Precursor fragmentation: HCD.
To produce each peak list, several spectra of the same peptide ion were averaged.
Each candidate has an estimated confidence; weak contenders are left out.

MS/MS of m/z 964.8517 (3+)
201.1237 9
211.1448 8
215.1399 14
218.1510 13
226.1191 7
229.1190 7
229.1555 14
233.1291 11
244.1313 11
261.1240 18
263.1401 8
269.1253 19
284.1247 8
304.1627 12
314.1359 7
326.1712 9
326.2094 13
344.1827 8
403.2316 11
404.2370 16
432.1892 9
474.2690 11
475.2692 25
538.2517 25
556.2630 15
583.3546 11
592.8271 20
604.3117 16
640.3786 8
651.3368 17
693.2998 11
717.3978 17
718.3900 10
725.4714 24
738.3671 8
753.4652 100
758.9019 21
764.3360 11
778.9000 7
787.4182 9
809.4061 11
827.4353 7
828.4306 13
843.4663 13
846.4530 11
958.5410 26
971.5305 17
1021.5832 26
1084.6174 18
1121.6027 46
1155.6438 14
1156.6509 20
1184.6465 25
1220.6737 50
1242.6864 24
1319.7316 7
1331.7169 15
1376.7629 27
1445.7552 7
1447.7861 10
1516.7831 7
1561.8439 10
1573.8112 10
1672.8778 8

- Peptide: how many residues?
  26 residues.

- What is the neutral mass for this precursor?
  Using (m/z − 1.00728) × 3, the mass is 2891.533 Da.

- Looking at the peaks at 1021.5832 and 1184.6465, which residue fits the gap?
  Between the peaks lies a gap of 163.0633, matching tyrosine (Y), for which the residue mass is 163.0633.

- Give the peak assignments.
  - y2-NH3+, 201.1237
- internal-LP, 211.1448
- y2+, 218.1510
- internal-VY, 263.1401
- internal-PGN, 269.1253
- internal-PGNY, 432.1892
- y4+, 475.2692
- b5+, 583.3546
- b11++, 592.8271
- y5+, 604.3117
- b6+, 640.3786
- internal-PGNYFN, 693.2998
- y6+, 717.3978
- y6+ isotope, 718.3900
- a7+, 725.4714
- b7+, 753.4652
- b14++, 758.9019
- b15-NH3++, 778.9000
- b15++, 787.4182
- y7-H2O+, 827.4353
- y7-NH3+, 828.4306
- y15-NH3++, 846.4530
- y8+, 958.5410
- b10+, 1021.5832
- y9+, 1121.6027
- a11+, 1156.6509
- b11+, 1184.6465
- y10+, 1220.6737
- y11+, 1319.7316
- b12+, 1331.7169
- y12+, 1376.7629
- b13+, 1445.7552
- y13+, 1447.7861
- b14+, 1516.7831
- y14+, 1561.8439
- b15+, 1573.8112
- b16+, 1672.8778

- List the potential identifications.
  RLAIEGLPGNYFNAGVVYLQLEAWAK - high

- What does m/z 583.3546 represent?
  m/z 583.3546 is assigned as b5+, that is, the first 5 residues (RLAIE), charge 1+.